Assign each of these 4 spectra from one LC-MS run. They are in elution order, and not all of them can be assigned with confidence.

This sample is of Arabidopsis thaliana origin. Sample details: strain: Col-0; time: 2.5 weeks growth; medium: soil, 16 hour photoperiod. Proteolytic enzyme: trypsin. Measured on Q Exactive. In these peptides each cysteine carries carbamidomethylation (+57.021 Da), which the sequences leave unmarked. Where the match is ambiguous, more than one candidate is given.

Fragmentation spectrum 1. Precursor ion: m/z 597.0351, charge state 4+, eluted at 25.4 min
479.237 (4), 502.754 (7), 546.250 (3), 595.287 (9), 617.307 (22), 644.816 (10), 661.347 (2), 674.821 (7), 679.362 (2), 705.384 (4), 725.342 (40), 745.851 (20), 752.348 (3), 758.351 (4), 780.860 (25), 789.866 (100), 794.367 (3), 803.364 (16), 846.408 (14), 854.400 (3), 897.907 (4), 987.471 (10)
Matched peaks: 479.237 b6, 595.287 y10^2, 644.816 y11^2, 661.347 b8-H2O, 745.851 y13^2, 803.364 y14^2
Peptide: IGGHGGLSTDSDVVHRESESMSK (0.90)
Explained intensity: 20%; Observed mass: 2384.111 Da; Stretches of unproven order: I1-G6, L7-T9, S11-D12, V14-K23

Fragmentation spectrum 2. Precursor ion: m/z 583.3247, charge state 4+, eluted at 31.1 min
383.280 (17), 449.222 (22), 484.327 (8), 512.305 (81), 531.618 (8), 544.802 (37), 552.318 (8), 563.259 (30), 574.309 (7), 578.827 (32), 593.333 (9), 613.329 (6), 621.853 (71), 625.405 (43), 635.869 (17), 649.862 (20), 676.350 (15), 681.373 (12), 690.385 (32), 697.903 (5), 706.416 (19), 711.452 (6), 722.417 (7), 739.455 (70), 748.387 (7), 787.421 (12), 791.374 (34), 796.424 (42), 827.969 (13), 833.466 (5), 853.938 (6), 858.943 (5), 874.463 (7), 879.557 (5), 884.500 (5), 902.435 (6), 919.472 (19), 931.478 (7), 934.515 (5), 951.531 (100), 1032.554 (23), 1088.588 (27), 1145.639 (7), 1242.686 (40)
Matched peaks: 383.280 b3, 449.222 y4, 544.802 b9^2, 552.318 b14^3, 563.259 y5, 578.827 precursor-H2O^4, 593.333 b10^2, 613.329 y11-NH3^2, 621.853 y11^2, 625.405 b5, 649.862 b11^2, 676.350 y6, 681.373 y12-H2O^2, 690.385 y12^2, 697.903 b12-NH3^2, 706.416 b12^2, 711.452 a6, 722.417 b6-NH3, 739.455 b6, 787.421 y14-H2O^2, 791.374 y7, 796.424 y14^2, 827.969 b14^2, 884.500 b15^2, 902.435 y8-NH3, 919.472 y8, 934.515 b8-NH3, 951.531 b8, 1032.554 y9, 1088.588 b9, 1145.639 y10, 1242.686 y11
Peptide: RILEINPDHPIIKDLNAACK (0.99)
Explained intensity: 83%; Observed mass: 2329.270 Da; Stretches of unproven order: R1-L3, E4-I5, P7-D8, A17-K20

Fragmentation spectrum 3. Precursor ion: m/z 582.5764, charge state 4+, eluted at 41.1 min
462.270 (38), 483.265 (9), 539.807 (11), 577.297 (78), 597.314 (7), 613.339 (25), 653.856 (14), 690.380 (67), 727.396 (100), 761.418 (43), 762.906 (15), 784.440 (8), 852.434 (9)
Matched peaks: 462.270 y4, 483.265 b8^2, 539.807 b9^2, 577.297 y5, 613.339 b10^2, 690.380 y6, 727.396 b12^2, 761.418 y7, 852.434 b7
Peptide: SHDRLKDLLFLDLALDSTVR (0.90)
Explained intensity: 90%; Observed mass: 2326.276 Da; Stretches of unproven order: S1-D7, L11-D12, S17-R20

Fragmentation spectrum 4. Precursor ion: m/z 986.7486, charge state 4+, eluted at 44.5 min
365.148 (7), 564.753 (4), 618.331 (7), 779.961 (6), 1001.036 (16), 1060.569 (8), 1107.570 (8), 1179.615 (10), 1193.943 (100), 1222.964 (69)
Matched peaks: 365.148 b3, 618.331 y5, 1001.036 y18^2, 1060.569 y9, 1193.943 y31^3, 1222.964 y32^3
Peptide: NYSPYYNTIDDLKDQIVDLTVGNNKTLLDIDNTR (0.60)
Observed mass: 3942.965 Da